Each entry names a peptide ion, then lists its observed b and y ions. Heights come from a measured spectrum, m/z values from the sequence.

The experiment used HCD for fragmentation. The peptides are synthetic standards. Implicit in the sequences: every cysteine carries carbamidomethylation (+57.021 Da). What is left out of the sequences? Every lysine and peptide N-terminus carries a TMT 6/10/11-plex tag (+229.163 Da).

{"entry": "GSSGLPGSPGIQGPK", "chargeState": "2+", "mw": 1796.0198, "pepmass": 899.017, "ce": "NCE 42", "productMz": [287.19,374.22,376.28,461.26,463.29,473.33,518.28,530.35,631.36,658.41,728.41,771.49,785.44,828.51,872.47,925.57,1012.60,1026.54,1069.62,1139.63,1166.67], "ab": [0.22,0.26,0.28,0.29,0.03,0.48,1.00,0.52,0.56,0.16,0.03,0.04,0.10,0.04,0.11,0.16,0.03,0.05,0.02,0.02,0.06], "ann": ["b1","b2","y1","b3","y7++","y2","b4","y3","b5","y4","b6","y5","b7","y6","b8","y7","y8","b10","y9","b11","y10"]}

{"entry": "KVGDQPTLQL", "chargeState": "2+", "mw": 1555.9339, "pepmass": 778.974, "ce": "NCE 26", "productMz": [260.16,373.24,493.81,542.33,571.34,587.43,592.86,649.40,686.50,713.43,743.52,858.54,970.52,986.60,1184.70,1297.79], "ab": [0.13,0.04,0.30,0.13,0.20,0.10,0.64,0.81,0.05,1.00,0.01,0.39,0.02,0.25,0.07,0.11], "ann": ["y2","y3","b5++","b6++","y5","b1","b7++","b8++","b2","b9++","b3","b4","y9","b5","b7","b8"]}

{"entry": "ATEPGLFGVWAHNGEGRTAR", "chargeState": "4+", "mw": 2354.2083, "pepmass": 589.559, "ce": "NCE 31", "productMz": [175.12,280.67,301.21,333.17,356.85,402.26,418.87,430.72,451.90,470.90,499.25,503.30,519.93,531.30,534.77,557.62,560.33,608.98,627.81,677.34,685.37,705.85,748.40,779.39,798.46,835.93,864.44,898.45,912.97,945.52,1002.55,1101.61], "ab": [0.03,0.06,0.02,0.03,0.03,0.04,0.16,0.06,0.08,0.11,0.22,0.02,0.26,0.32,0.45,0.02,0.04,0.07,0.94,0.21,0.76,1.00,0.01,0.72,0.62,0.06,0.08,0.02,0.03,0.08,0.19,0.10], "ann": ["y1","y5++","b1","y9+++","y10+++","b2","y11+++","y8++","y12+++","y13+++","y9++","y4","y14+++","b3","y10++","y15+++","y5","y17+++","y11++","y12++","b5","y13++","b12++","y14++","b6","y15++","y16++","b15++","y17++","b7","b8","b9"]}